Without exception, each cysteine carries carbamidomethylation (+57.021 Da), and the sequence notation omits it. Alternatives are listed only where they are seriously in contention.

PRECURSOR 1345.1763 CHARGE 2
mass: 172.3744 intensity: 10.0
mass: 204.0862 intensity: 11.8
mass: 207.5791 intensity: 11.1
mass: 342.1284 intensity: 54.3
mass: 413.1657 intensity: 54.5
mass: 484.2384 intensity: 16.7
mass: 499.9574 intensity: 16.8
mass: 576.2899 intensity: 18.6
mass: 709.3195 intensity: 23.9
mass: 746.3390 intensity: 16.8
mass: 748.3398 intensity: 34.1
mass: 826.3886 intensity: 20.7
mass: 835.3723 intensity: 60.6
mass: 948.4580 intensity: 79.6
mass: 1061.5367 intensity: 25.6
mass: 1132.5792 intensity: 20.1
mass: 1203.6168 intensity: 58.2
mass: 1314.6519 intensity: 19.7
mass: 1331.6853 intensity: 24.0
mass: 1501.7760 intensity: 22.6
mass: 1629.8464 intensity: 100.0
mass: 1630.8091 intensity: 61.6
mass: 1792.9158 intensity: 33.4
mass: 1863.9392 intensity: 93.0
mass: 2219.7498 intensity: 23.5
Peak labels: 342.1284 int PDE | 413.1657 int PDEA | 576.2899 y5 | 709.3195 b7-H2O | 748.3398 y7 | 826.3886 b8 | 835.3723 y8 | 948.4580 y9 | 1061.5367 y10 | 1132.5792 y11 | 1203.6168 y12 | 1314.6519 y13-NH3 | 1331.6853 y13 | 1501.7760 y15 | 1629.8464 y17 | 1792.9158 y18 | 1863.9392 y19
Peptide: SINPDEAVAYGAAVQAAILSGDKSENV
Estimated probability: 90%
Mods: none
Error: +5.1 ppm
Source protein: Heat shock cognate 71 kDa protein (HSPA8, P11142)
Organism: Homo sapiens
Residues the ladder does not order: S1-V8, G11-A12, A13-V14, G21-D22, K23-V27

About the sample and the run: Biological source: Homo sapiens. The sample: material: monocyte culture supernatant (secretome); method: SDS-PAGE in-gel digest, nanoLC-MS/MS Q Exactive HCD, label-free. Spectra were acquired by HCD fragmentation.